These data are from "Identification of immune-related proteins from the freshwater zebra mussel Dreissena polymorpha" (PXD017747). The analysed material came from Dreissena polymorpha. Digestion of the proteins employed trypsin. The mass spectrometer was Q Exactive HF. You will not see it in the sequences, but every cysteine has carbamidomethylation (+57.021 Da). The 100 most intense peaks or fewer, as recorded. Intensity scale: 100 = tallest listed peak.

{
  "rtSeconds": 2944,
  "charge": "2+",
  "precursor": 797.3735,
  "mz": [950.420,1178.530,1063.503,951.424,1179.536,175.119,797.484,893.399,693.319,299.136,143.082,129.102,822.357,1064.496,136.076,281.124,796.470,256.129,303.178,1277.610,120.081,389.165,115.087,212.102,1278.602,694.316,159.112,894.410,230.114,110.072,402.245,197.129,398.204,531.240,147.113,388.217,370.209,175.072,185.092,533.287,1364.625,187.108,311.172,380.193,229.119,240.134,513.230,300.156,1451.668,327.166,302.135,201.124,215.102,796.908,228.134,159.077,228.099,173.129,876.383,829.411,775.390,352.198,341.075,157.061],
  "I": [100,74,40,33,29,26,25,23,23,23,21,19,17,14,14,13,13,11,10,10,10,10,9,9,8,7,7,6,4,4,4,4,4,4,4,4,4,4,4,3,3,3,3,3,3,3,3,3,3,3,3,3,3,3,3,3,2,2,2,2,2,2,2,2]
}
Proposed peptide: AASSVDLGAECMVQR (prob. 99%)
Calculated mass: 1592.7287 Da; Protein: Uncharacterized protein (DPMN_079866, A0A9D4BIQ5); Protein's organism: Dreissena polymorpha; Order taken from the database: none
Fragment matches:
115.087: a2+
143.082: b2+
157.061: internal SS-H2O
159.077: internal AS
159.112: internal SV-CO
175.072: internal SS
175.119: y1+
187.108: internal SV
201.124: internal DL-CO
212.102: b3-H2O+
215.102: internal VD
228.134: internal VQ
229.119: internal DL
230.114: b3+
299.136: b4-H2O+
302.135: internal SVD
303.178: y2+
389.165: internal SSVD
398.204: b5-H2O+
402.245: y3+
513.230: b6-H2O+
531.240: b6+
533.287: y4+
693.319: y5+
822.357: y6+
893.399: y7+
894.410: y7+ 13C
950.420: y8+
951.424: y8+ 13C
1063.503: y9+
1178.530: y10+
1179.536: y10+ 13C
1277.610: y11+
1278.602: y11+ 13C
1364.625: y12+
1451.668: y13+